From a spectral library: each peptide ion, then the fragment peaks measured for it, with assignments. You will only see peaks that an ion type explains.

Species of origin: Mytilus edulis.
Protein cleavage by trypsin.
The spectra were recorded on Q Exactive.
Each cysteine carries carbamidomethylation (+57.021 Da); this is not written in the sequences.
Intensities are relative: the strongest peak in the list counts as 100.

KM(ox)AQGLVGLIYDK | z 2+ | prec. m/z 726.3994
129.102 (100) y1-18,
130.086 (44) y1-17,
136.075 (76) Y immonium,
147.112 (60) y1,
212.138 (24) b2-64,
244.128 (19) y2-18,
262.139 (49) y2,
401.211 (20) b8^2,
425.201 (54) y3,
538.286 (28) y4,
694.401 (51) parent-64^2,
708.392 (41) y6,
807.453 (22) y7,
850.514 (23) b9-64,
914.513 (26) b9,
963.595 (19) b10-64,
977.560 (35) y9,
1027.597 (24) b10,
1176.656 (31) y11
Match probability: 0.99

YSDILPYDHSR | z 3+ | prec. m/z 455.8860
110.071 (23) H immonium,
136.075 (100) Y immonium,
175.118 (19) y1,
201.123 (18) DI-28 internal,
203.065 (4) SD internal,
211.144 (4) LP internal,
223.107 (12) a2,
229.117 (8) DI internal,
251.102 (5) b2,
316.148 (8) SDI internal,
387.678 (22) y6^2,
399.208 (23) y3,
514.235 (10) y4,
677.295 (15) y5,
757.330 (4) y6-17,
774.348 (56) y6,
887.425 (6) y7
Match probability: 0.99

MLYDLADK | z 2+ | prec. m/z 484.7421
84.081 (31) K-17 immonium,
86.096 (100) L/I immonium,
104.053 (41) M immonium,
129.102 (45) y1-18,
130.086 (18) y1-17,
136.075 (38) Y immonium,
147.112 (31) y1,
201.123 (8) DL-28 internal,
217.136 (66) a2,
229.118 (8) DL internal,
245.132 (10) b2,
262.138 (18) y2,
279.096 (10) YD internal,
333.176 (13) y3,
392.181 (15) LYD internal,
446.259 (13) y4,
561.289 (9) y5,
724.349 (23) y6,
837.428 (7) y7
Match probability: 0.99

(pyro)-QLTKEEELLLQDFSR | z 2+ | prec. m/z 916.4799
175.118 (20) y1,
212.139 (13) TK-18 internal,
230.149 (44) TK internal,
262.150 (10) y2,
326.170 (9) b3,
388.133 (9) EEE internal,
409.219 (68) y3,
436.254 (10) b4-18,
454.265 (9) b4,
524.245 (34) y4,
555.308 (9) a5,
565.298 (38) b5-18,
583.306 (55) b5,
652.302 (52) y5,
712.350 (25) b6,
753.886 (11) y12^2,
754.384 (12) y12^2 iso1,
765.386 (81) y6,
841.389 (14) b7,
878.471 (83) y7,
907.472 (14) parent-18^2,
907.965 (18) parent-17^2,
936.457 (12) b8-18,
954.479 (14) b8,
991.554 (65) y8,
1039.563 (8) a9,
1067.561 (14) b9,
1120.597 (58) y9,
1231.623 (10) y10-18,
1232.623 (14) y10-17,
1249.638 (95) y10,
1360.672 (16) y11-18,
1361.680 (18) y11-18 iso1,
1378.683 (84) y11,
1379.684 (100) y11 iso1
Match probability: 0.99

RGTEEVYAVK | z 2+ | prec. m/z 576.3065
84.045 (18) E-18 immonium,
84.081 (80) K-17 immonium,
102.055 (15) E immonium,
129.102 (85) y1-18,
130.086 (54) y1-17,
136.075 (99) Y immonium,
147.112 (77) y1,
246.180 (29) y2,
444.216 (12) b4,
573.261 (30) b5,
644.332 (9) a6,
672.329 (75) b6,
835.391 (48) b7,
878.435 (51) a8,
906.430 (100) b8,
977.503 (36) a9,
1005.495 (27) b9
Match probability: 0.99